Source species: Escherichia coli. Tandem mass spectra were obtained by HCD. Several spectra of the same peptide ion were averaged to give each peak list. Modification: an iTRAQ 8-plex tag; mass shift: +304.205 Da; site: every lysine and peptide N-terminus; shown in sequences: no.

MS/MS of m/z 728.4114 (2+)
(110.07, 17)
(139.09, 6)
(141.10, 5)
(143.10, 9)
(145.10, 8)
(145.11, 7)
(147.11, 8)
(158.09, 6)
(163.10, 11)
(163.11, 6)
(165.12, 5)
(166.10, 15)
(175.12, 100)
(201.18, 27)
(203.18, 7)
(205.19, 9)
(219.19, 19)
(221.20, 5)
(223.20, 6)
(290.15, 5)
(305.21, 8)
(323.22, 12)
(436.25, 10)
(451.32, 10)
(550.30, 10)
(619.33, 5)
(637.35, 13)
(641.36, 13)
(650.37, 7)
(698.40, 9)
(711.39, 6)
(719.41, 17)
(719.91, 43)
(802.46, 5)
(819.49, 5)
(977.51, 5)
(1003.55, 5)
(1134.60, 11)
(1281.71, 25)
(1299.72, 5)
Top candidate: MNIRPLHDR
Assignment confidence: confident, 99%
Other possibilities: nothing close
Elemental formula: C55[13C]7H106N21[15N]O16S; From protein: Co-chaperonin GroES (groES, P0A6F9); Protein positions: 1-9; Order not fixed by the main ion series: I3-R4, P5-H7
Matched peaks: {"imm(H)": 110.07, "y1-17": 158.09, "y1": 175.12, "y2": 290.15, "intact tag": 305.21, "b1": 436.25, "b2": 550.30, "y5-18": 619.33, "y5": 637.35, "b8(2+)": 641.36, "prec-18(2+)": 719.41, "prec-17(2+)": 719.91, "b4-17": 802.46, "b4": 819.49, "y8-17": 1003.55, "b8": 1281.71}